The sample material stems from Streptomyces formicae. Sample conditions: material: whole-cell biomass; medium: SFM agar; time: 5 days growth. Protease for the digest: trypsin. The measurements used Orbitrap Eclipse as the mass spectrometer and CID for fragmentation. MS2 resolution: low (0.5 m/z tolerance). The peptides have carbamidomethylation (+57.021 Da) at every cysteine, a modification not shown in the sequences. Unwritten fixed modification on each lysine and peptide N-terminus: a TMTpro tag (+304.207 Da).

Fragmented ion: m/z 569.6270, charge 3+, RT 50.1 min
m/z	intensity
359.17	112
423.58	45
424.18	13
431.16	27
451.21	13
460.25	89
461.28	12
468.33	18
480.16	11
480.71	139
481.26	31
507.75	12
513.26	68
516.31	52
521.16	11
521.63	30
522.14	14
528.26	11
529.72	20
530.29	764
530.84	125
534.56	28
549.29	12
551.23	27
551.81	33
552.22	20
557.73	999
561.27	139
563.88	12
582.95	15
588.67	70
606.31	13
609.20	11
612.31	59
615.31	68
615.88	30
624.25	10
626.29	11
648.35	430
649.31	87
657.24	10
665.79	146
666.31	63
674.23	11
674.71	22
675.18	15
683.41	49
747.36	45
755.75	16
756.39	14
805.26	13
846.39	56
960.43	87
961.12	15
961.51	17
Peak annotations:
| m/z | ion |
|---|---|
| 530.29 | b7²⁺ |
| 648.35 | y6 |
| 665.79 | b10-H2O²⁺ |
| 480.71 | b6²⁺ |
| 561.27 | y5 |
| 359.17 | y3 |
| 460.25 | y4 |
| 649.31 | y6 isotope |
| 960.43 | b6 |
| 615.31 | b9-H2O²⁺ |
| 846.39 | b5 |
| 683.41 | b4 |
| 747.36 | y7 |
| 551.23 | b2-H2O |
| 431.16 | y8²⁺ |
| 674.71 | b10²⁺ |
| 461.28 | y4 isotope |
Proposed peptide: YTGGYNVSTTPSR, near certain
Modifications: only the fixed ones
Chemical formula: C68[13C]7H116N18[15N]2O25
Monoisotopic mass: 1705.8596 Da
Cleavages seen: 7 of 12
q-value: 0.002
Protein: Secreted tripeptidyl aminopeptidase (KY5_2903c, A0A291Q868)
Protein positions: 110-122
Order not fixed by the main ion series: Y1-G4, P11-R13